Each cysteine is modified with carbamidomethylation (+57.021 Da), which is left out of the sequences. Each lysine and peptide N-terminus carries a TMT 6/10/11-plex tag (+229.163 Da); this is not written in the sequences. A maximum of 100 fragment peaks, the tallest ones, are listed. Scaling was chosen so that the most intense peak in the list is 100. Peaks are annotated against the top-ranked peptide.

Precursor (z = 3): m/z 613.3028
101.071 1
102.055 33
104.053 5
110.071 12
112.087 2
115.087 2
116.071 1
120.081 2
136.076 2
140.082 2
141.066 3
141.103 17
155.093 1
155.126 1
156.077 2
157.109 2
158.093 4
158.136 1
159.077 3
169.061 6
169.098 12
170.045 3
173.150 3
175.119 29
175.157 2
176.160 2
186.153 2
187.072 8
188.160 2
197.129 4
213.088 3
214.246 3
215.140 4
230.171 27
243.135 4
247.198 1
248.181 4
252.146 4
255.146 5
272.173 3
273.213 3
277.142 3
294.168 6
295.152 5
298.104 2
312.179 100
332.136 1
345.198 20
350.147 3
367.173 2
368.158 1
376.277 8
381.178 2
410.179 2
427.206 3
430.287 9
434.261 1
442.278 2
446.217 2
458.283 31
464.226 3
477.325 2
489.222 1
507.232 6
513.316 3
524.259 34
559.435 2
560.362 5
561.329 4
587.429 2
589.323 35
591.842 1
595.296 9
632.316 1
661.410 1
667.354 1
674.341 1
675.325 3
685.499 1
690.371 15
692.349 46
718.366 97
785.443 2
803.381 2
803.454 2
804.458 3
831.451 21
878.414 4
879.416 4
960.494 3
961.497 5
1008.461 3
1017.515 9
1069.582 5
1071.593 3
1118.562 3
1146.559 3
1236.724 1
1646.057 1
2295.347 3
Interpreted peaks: 175.119 y1, 312.179 y2, 427.206 y3, 524.259 y4, 595.296 y5, 692.349 y6, 878.414 y8, 345.198 b1, 458.283 b2, 589.323 b3, 718.366 b4, 831.451 b5, 960.494 b6, 1017.515 b7, 1146.559 b8, 157.109 y1-18, 158.093 y1-17, 294.168 y2-18, 295.152 y2-17, 410.179 y3-17, 507.232 y4-17, 674.341 y6-18, 675.325 y6-17, 803.381 y7-18, 430.287 a2, 561.329 a3, 690.371 a4, 803.454 a5, 1118.562 a8, 141.103 internal PA-28, 159.077 internal EG-28, 169.061 internal EG-18, 169.098 internal PA, 187.072 internal EG, 213.088 internal PD, 215.140 internal EI-28, 243.135 internal EI, 350.147 internal PDH, 381.178 internal PAPD, 102.055 imm E, 104.053 imm M, 110.071 imm H, 112.087 imm R-17, 230.171 intact tag
ID: DIMEIEGEPAPDHR 99%
Calculated mass: 1836.8879 Da | Precursor error: -0.7 ppm | Matched intensity: 83% | Backbone bonds with an ion: 13 of 13 | From protein: Microtubule-actin cross-linking factor 1, isoforms 1/2/3/4/5 (MACF1, Q9UPN3) | Location: 4067-4080 | Species: Homo sapiens | Precursor neutral mass: 1836.887 Da | Stretches of unproven order: none

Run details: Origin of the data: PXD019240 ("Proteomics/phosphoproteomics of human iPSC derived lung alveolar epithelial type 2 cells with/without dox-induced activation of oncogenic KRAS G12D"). Source organism: Homo sapiens. The sample: strain: iPSC line with NKX2-1 GFP and SFTPC tdTomato reporters; material: iPSC-derived alveolar epithelial type 2 cells; genotype: doxycycline-inducible KRAS G12D in AAVS1; extract: whole proteome; tmt mix: doxycycline vs vehicle. Digest: trypsin. Mass spectrometer: Q Exactive HF-X. Where isotope peaks gave a fragment's charge, it was converted to its singly charged m/z.